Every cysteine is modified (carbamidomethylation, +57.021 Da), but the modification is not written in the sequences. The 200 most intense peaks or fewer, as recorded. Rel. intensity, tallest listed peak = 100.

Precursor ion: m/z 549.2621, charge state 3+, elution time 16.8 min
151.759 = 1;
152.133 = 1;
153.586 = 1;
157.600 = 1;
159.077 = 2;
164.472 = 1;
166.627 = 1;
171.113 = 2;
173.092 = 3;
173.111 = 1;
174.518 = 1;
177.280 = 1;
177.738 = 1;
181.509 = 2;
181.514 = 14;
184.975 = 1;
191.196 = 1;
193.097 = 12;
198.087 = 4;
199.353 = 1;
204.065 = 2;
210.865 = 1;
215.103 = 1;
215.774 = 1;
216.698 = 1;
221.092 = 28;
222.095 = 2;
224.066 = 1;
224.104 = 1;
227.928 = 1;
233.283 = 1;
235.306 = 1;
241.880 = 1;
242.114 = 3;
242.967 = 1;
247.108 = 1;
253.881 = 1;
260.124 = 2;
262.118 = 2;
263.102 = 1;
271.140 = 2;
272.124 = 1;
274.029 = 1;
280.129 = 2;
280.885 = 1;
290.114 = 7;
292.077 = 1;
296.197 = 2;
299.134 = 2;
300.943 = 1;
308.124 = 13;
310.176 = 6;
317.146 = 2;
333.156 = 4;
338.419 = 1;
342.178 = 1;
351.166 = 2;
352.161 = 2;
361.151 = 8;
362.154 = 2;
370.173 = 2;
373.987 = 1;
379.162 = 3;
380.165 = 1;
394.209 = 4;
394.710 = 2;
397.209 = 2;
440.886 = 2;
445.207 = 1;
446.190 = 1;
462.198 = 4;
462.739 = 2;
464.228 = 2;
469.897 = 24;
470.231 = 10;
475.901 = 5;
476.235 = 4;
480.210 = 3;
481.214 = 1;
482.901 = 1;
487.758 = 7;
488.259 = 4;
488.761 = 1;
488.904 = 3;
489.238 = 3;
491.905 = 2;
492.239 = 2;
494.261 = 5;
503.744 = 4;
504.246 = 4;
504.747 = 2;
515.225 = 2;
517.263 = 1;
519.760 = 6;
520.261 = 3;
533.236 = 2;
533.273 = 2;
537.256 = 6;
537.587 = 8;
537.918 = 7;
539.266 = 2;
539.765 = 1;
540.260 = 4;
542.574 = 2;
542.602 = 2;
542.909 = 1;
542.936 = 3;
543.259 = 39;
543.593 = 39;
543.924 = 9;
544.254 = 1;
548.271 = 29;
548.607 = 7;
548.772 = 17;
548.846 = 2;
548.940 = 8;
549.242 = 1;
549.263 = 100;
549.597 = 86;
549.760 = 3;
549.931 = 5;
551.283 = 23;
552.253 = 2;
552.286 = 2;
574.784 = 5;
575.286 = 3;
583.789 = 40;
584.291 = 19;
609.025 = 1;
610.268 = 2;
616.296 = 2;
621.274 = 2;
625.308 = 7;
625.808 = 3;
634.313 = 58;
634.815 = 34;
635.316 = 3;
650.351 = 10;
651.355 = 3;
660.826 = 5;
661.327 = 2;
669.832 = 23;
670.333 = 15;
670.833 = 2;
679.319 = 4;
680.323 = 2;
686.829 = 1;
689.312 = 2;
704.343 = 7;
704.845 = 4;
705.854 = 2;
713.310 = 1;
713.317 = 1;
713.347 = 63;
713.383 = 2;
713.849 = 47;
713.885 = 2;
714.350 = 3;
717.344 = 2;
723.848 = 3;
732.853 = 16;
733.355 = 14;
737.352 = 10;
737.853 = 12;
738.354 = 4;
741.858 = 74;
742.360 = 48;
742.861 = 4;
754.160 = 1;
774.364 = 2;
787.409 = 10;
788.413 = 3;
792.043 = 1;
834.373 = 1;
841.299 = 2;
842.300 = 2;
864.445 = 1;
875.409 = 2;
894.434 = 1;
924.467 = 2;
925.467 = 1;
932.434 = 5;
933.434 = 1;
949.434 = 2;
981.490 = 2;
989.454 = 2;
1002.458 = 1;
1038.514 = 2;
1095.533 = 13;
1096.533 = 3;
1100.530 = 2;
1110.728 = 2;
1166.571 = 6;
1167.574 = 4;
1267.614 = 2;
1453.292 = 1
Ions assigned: 310.176 (y2) | 397.209 (y3) | 494.261 (y4) | 551.283 (y5) | 650.351 (y6) | 787.409 (y7) | 394.209 (y7++) | 924.467 (y8) | 462.739 (y8++) | 981.490 (y9) | 1038.514 (y10) | 519.760 (y10++) | 1095.533 (y11) | 1166.571 (y12) | 583.789 (y12++) | 1267.614 (y13) | 634.313 (y13++) | 669.832 (y14++) | 713.347 (y15++) | 475.901 (y15+++) | 741.858 (y16++) | 221.092 (b2) | 308.124 (b3) | 379.162 (b4) | 480.210 (b5) | 533.273 (y5-H2O) | 539.266 (y11-H2O++) | 574.784 (y12-H2O++) | 625.308 (y13-H2O++) | 660.826 (y14-H2O++) | 704.343 (y15-H2O++) | 732.853 (y16-H2O++) | 290.114 (b3-H2O) | 361.151 (b4-H2O) | 462.198 (b5-H2O) | 533.236 (b6-H2O) | 193.097 (a2) | 280.129 (a3) | 351.166 (a4) | 543.259 (prec-H2O+++) | 549.263 (prec+++) | 159.077 (int SA) | 173.092 (int AT) | 224.104 (int GPS-H2O) | 242.114 (int GPS) | 260.124 (int SAT) | 317.146 (int GSAT) | 222.095 (b2 isotope) | 362.154 (b4-H2O isotope) | 380.165 (b4 isotope) | 394.710 (y7++ isotope) | 476.235 (y15+++ isotope) | 481.214 (b5 isotope) | 520.261 (y10++ isotope) | 539.765 (y11-H2O++ isotope) | 543.593 (prec-H2O+++ isotope) | 543.924 (prec-H2O+++ 2nd isotope) | 544.254 (prec-H2O+++ 3rd isotope) | 549.597 (prec+++ isotope) | 549.931 (prec+++ 2nd isotope) | 552.286 (y5 isotope) | 575.286 (y12-H2O++ isotope) | 584.291 (y12++ isotope) | 625.808 (y13-H2O++ isotope) | 634.815 (y13++ isotope) | 635.316 (y13++ 2nd isotope) | 651.355 (y6 isotope) | 661.327 (y14-H2O++ isotope) | 670.333 (y14++ isotope) | 670.833 (y14++ 2nd isotope) | 704.845 (y15-H2O++ isotope) | 713.849 (y15++ isotope) | 714.350 (y15++ 2nd isotope) | 733.355 (y16-H2O++ isotope) | 742.360 (y16++ isotope) | 742.861 (y16++ 2nd isotope) | 788.413 (y7 isotope) | 925.467 (y8 isotope) | 1096.533 (y11 isotope) | 1167.574 (y12 isotope)
Assignment: YGSATAGGGHHVGPSYK
Conf.: confident, 99%
PTMs: none
Elemental formula: C72H104N22O23
Mass error: +0.0 ppm
Cleavages seen: 15 of 16
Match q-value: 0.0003
Precursor neutral mass: 1644.764 Da

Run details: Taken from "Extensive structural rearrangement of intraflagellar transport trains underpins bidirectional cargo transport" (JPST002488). The sample comes from Chlamydomonas reinhardtii. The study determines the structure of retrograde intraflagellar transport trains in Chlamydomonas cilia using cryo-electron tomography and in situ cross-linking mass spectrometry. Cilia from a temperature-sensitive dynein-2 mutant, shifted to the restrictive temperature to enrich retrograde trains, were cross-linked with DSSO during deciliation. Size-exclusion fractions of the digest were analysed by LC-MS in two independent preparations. The peptides come from proteins digested with trypsin. Acquired on Orbitrap Eclipse.